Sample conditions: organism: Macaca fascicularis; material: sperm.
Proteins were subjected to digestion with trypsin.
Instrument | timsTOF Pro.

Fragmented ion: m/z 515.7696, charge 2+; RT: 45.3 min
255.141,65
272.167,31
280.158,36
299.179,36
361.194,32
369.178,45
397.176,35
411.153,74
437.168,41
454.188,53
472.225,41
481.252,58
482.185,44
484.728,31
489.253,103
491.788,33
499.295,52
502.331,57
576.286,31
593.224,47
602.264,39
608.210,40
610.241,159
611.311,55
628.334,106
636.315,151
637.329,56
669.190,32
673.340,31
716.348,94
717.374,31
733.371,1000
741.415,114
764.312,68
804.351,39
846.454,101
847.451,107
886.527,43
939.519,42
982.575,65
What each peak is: 280.16 b3-H2O, 361.19 y2, 472.23 y3-NH3, 489.25 y3, 636.32 y4, 716.35 y5-NH3, 733.37 y5, 846.45 y6, 847.45 y6 M+1
Putative IDs:
#1 SPLPFQWR, probability 99%
Mods: none; Molecular formula: C50H71N13O11; Precursor mass error: -14.5 ppm; Cleavages seen: 5 of 7; Specificity: one end was not made by the enzyme; Residues whose order the peaks leave open: S1-P2, W7-R8